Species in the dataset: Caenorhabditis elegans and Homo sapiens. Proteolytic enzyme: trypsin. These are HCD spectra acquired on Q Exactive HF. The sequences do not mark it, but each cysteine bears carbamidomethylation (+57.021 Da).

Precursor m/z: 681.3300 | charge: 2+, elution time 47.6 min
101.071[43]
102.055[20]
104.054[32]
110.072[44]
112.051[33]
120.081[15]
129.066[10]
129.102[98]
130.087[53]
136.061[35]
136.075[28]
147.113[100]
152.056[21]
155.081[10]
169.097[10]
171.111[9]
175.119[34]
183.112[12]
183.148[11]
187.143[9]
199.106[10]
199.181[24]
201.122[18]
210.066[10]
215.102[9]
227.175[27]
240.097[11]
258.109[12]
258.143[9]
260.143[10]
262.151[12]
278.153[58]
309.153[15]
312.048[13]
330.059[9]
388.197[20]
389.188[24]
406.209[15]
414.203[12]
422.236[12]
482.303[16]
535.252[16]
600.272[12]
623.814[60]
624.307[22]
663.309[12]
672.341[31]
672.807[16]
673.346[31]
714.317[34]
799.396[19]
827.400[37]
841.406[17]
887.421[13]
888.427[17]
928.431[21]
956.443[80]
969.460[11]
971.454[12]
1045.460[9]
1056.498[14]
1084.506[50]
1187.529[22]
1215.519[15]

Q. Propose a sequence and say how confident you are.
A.
#1 DNRDVNLEQMK [99%]

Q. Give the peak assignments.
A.
  101.071 Q immonium
  102.055 E immonium
  104.054 M immonium
  129.102 y1-H2O
  130.087 y1-NH3
  147.113 y1
  260.143 y2-H2O
  278.153 y2
  389.188 y3-NH3
  406.209 y3
  414.203 b7++
  535.252 y4
  600.272 b5
  623.814 y10++
  672.807 p-NH3++
  714.317 b6
  827.400 b7
  956.443 b8
  1084.506 b9

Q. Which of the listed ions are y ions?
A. y1, y2, y3, y4 and y10.

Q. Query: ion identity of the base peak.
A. Assignment for m/z 147.113: y1, i.e. the last residue (K), charge 1+.

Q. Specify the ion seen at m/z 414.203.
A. The annotation at m/z 414.203 is b7++, which stands for the first 7 residues (DNRDVNL), charge 2+.